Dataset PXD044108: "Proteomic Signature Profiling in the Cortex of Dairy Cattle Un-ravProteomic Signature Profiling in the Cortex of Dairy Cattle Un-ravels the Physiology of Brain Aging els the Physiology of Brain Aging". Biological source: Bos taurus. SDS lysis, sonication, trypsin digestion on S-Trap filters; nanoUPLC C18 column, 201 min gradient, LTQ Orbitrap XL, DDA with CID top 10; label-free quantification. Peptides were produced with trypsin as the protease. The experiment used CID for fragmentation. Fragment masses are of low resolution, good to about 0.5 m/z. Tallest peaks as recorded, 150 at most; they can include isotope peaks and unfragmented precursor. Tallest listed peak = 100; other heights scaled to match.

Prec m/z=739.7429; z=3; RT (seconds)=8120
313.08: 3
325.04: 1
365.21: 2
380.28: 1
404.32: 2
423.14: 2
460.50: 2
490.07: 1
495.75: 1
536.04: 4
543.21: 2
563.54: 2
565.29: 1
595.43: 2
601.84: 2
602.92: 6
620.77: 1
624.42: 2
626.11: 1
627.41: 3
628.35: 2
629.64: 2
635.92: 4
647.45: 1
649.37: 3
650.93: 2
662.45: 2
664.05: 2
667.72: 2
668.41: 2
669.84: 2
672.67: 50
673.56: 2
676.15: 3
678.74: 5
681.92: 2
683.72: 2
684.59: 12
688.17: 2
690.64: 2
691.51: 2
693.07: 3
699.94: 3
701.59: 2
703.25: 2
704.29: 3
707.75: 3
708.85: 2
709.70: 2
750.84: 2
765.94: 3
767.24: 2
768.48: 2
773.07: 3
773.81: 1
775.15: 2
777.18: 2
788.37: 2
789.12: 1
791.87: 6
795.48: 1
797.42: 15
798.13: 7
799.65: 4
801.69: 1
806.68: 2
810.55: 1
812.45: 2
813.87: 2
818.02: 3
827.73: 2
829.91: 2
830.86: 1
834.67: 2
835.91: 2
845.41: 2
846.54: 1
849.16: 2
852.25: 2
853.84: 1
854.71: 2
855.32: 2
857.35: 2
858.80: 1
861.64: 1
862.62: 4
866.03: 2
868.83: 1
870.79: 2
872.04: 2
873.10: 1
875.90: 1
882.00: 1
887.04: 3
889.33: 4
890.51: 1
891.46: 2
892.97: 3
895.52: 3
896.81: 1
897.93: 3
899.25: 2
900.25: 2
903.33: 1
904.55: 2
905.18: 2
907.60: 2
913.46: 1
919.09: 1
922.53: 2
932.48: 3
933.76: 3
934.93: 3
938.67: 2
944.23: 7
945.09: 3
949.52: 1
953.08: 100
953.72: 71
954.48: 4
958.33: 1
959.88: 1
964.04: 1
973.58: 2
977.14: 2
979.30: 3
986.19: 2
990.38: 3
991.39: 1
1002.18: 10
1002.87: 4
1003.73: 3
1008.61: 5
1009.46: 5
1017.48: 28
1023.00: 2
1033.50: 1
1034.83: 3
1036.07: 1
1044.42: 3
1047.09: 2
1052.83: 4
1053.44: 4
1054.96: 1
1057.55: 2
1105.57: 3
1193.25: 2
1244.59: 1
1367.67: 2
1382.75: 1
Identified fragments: 953.08 y17(2+), 672.67 y18-18(3+), 1017.48 y18(2+), 797.42 y14(2+), 684.59 y12(2+), 602.92 y11(2+), 990.38 y9, 1105.57 y10, 1367.67 y12, 624.42 b6, 991.39 y9+i
Plausible peptides:
1) IAQPTLLLYVDAGPETMTKR	90%
Modifications: none
Molecular formula: C99H165N25O30S
Calculated mass: 2216.1875 Da
Precursor error: +8.7 ppm
Explained intensity: 37%
Backbone bonds with an ion: 7 of 19
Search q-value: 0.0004
From protein: Adenylate kinase isoenzyme 1 (AK1, P00570)
Residues: 109-128
Neutral mass: 2216.207 Da
Residues whose order the peaks leave open: I1-A2, P4-L6, A12-R20